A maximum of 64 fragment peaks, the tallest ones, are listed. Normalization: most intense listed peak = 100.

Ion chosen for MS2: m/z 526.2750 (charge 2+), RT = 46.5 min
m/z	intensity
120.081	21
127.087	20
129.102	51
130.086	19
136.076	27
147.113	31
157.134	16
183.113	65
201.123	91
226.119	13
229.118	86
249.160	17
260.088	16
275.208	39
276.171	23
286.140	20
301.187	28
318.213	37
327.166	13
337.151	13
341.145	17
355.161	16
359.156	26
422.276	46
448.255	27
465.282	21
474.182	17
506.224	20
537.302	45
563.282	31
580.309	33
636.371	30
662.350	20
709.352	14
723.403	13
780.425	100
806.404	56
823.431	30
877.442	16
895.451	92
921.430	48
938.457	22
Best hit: (carb)-LDGSVDFKK, 99%
Monoisotopic mass: 1050.5346 Da
Intensity explained: 39%
Cleavages seen: 8 of 8
From protein: Fibrinogen gamma chain (FGG, P02679)
Protein positions: 224-232
Organism: Homo sapiens
Residues the ladder does not order: none
Assigned peaks:
120.081	Imm-F
129.102	a1
130.086	y1-17
147.113	y1
260.088	DGS internal
275.208	y2
359.156	DGSV internal
422.276	y3
537.302	y4
636.371	y5
723.403	y6
780.425	y7
877.442	y8-18
895.451	y8

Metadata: The sample derives from Homo sapiens. Conditions of this sample: clinical group: histologically normal; time: fetal; material: placenta; extract: basic reversed-phase peptide fractionation; method: basic reversed-phase fractionation, LTQ Orbitrap Elite; fraction: 19. Digestion protease: trypsin. Fragmentation was carried out by HCD.